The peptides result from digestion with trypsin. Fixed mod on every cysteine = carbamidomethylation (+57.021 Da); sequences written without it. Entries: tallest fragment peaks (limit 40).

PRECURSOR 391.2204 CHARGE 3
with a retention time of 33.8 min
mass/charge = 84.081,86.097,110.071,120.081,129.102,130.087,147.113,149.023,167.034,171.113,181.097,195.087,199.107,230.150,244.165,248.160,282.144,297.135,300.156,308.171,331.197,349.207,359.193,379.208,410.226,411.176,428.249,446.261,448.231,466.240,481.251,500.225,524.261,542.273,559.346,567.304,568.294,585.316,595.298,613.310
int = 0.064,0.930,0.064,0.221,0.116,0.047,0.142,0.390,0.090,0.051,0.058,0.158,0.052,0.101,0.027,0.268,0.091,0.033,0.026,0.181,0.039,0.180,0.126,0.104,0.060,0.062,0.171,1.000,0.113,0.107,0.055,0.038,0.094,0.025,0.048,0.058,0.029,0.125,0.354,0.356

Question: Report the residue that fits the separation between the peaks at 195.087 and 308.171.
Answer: A difference of 113.084 is observed; it matches leucine or isoleucine (L/I), residue mass 113.084.

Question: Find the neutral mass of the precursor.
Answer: Neutral mass = 3 × (m/z − 1.00728) = 1170.639 Da.

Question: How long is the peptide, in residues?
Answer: It contains 11 residues.

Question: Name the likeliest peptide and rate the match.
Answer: {"GHLASFLPTTK": "almost certain, 99%"}

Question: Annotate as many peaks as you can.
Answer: y4 = 446.261 | imm L/I = 86.097 | b6 = 613.310 | b6-H2O = 595.298 | y2 = 248.160 | imm F = 120.081 | b3 = 308.171 | y3 = 349.207 | y4-H2O = 428.249 | b2 = 195.087 | y1 = 147.113 | a6 = 585.316 | y1-H2O = 129.102 | b5-H2O = 448.231 | b5 = 466.240 | b4 = 379.208 | y2-H2O = 230.150 | internal PTT-H2O = 282.144 | imm H = 110.071 | imm K-NH3 = 84.081 | internal PT-H2O = 181.097 | internal PT = 199.107 | internal PT-CO = 171.113 | y5 = 559.346 | y1-NH3 = 130.087 | y3-H2O = 331.197 | internal PTT = 300.156

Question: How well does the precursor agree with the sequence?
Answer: Computed m/z 391.2205, giving -0.3 ppm error.

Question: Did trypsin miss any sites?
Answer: No missed cleavages.

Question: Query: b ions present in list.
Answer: b2, b3, b4, b5 and b6.